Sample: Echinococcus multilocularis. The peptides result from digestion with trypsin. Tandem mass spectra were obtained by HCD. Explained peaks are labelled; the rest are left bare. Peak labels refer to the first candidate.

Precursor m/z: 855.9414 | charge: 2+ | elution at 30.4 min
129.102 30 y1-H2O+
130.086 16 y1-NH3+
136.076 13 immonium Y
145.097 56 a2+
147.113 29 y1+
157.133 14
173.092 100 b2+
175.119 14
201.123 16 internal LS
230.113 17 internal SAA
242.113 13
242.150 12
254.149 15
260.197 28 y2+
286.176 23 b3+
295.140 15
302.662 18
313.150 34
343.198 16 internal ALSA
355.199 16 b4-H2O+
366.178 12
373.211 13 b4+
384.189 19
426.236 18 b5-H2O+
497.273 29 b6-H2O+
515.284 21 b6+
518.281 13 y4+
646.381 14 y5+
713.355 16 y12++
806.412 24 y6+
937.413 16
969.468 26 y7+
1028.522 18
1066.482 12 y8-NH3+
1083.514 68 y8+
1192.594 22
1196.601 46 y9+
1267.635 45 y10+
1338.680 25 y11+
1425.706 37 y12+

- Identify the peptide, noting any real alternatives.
  TALSAAINYC[Carbamidomethyl]KEELK (0.99)